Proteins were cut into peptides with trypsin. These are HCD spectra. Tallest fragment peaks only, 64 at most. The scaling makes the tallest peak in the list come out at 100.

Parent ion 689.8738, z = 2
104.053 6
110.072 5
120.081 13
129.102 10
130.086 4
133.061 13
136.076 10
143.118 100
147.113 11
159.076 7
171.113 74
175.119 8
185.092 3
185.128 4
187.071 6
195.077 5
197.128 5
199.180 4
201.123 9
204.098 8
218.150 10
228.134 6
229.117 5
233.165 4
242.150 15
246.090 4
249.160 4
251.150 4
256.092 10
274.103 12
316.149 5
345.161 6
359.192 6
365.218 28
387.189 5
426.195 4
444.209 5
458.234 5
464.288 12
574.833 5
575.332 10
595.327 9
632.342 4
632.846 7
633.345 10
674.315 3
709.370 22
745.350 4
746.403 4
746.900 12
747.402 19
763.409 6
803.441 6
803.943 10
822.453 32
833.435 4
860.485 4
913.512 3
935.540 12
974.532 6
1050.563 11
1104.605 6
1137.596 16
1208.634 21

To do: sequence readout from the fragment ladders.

Precursor m/z 689.8738, charge 2+, neutral mass 1377.733 Da.

y ions, from the C-terminus, starting at water plus a proton (19.018):
y1 147.113: +128.095 = K
y2 218.150: +71.037 = A
y3 365.218: +147.068 = F
y4 464.288: +99.070 = V
y5 595.327: +131.039 = M
y6 709.370: +114.043 = N
y7 822.453: +113.083 = L/I
y8 935.540: +113.087 = L/I
y9 1050.563: +115.023 = D
y10 1137.596: +87.033 = S
y11 1208.634: +71.038 = A
From the end of the y ladder to the whole peptide (MH+): 170.11 = tentatively A + V, or G + L/I, order unknown

In the b series, reading runs from the N-terminus and begins at a proton (1.007):
b2 171.113: +170.106 = tentatively A + V, or G + L/I, order unknown
b3 242.150: +71.037 = A
b5 444.209: +202.059 = tentatively A + M, or D + S, order unknown

So far the sequence reads <170.106>ASDLLNMVFAK, with masses in place of the unread parts. Read L as L or I.

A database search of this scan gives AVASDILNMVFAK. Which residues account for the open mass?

AV weighs 170.106, for the gap of 170.106.
Its calculated mass is 1377.733 Da, and the precursor gives 1377.733.

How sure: 0.99
Ion assignments:
| m/z | ion |
|---|---|
| 147.113 | y1 |
| 218.150 | y2 |
| 365.218 | y3 |
| 464.288 | y4 |
| 595.327 | y5 |
| 709.370 | y6 |
| 822.453 | y7 |
| 935.540 | y8 |
| 1050.563 | y9 |
| 1137.596 | y10 |
| 1208.634 | y11 |
| 171.113 | b2 |
| 242.150 | b3 |
| 444.209 | b5 |
| 129.102 | y1-H2O |
| 130.086 | y1-NH3 |
| 201.123 | y2-NH3 |
| 426.195 | b5-H2O |
| 143.118 | a2 |
| 159.076 | internal-AS |
| 228.134 | internal-LN |
| 229.117 | internal-DI |
| 246.090 | internal-NM |
| 256.092 | internal-ASD-H2O |
| 274.103 | internal-ASD |
| 316.149 | internal-SDI |
| 345.161 | internal-NMV |
| 387.189 | internal-ASDI |
| 104.053 | Imm-M |
| 120.081 | Imm-F |